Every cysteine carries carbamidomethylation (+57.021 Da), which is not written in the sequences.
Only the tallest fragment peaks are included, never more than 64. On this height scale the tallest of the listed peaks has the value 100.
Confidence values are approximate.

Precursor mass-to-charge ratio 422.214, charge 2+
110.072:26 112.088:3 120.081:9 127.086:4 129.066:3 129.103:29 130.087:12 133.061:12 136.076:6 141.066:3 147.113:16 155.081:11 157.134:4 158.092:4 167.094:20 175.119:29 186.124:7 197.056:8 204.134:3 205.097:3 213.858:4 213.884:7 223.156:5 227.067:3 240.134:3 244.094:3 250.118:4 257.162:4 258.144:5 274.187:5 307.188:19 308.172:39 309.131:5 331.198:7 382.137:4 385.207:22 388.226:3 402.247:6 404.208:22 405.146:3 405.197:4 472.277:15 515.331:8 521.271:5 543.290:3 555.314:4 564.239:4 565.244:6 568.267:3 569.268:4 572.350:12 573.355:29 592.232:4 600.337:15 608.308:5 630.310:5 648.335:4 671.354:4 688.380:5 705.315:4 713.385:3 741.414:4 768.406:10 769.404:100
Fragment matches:
147.113  y(1)
472.277  y(4)
600.337  y(6)
244.094  b(2)
129.103  y(1)-H2O
130.087  y(1)-NH3
258.144  y(2)-H2O
227.067  b(2)-NH3
Peptide call: DQGAPVEK
Confidence: highly likely, 90%
Could also be: none
Monoisotopic mass: 842.4134 Da; Share of listed intensity explained: 15%; Bond coverage: 3 of 7; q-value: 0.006; Precursor neutral mass: 842.413 Da

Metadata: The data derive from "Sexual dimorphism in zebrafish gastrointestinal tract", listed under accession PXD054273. The sample comes from Danio rerio. Sample conditions: material: gastrointestinal tract. The enzyme used for digestion was trypsin. Precursors were fragmented using HCD; instrument: Q Exactive HF.